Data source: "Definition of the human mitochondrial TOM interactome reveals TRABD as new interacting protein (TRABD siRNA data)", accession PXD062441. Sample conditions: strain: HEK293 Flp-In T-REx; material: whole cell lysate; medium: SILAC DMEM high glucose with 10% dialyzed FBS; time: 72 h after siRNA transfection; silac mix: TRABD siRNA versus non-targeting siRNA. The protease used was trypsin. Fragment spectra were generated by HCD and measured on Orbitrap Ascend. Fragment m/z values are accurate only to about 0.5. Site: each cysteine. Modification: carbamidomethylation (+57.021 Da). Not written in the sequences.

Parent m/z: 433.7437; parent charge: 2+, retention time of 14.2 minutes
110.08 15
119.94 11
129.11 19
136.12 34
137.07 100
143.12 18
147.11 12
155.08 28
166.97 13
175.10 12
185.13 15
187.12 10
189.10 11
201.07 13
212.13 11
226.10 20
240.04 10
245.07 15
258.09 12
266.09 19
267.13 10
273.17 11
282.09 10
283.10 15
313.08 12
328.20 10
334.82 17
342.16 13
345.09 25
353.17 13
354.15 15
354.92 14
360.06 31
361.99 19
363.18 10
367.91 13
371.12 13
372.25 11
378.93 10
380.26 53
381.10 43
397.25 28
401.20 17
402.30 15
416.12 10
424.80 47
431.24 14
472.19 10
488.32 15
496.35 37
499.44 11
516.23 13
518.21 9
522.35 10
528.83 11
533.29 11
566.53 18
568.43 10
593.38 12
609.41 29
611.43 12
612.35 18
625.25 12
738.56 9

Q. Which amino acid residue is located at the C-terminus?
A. K (lysine).

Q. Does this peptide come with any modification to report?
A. Yes. Modification list: a heavy SILAC label on K7.

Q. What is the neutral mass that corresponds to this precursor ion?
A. A neutral mass of 865.473 Da follows from (m/z − 1.00728) × 2.

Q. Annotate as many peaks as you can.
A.
y1-H2O 137.07
y3-NH3 380.26
prec-H2O^2 424.80
y4 496.35
y5 609.41
y1 155.08
y3 397.25
y2 283.10
b3-NH3 354.15
b3-H2O 353.17
b3 371.12
b2 258.09
b2-H2O 240.04
y6 738.56

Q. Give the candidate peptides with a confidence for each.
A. QELVNQK(+8.01)
Reliability: 0.99

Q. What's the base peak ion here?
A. Assignment for m/z 137.07: y1-H2O, i.e. the last residue (K), charge 1+ after loss of water.

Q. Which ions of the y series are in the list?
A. y1, y2, y3, y4, y5 and y6.

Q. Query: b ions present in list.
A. b2 and b3.

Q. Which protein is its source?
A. Phosphatidylinositol transfer protein alpha isoform (PITPNA, Q00169), residues 179 to 185.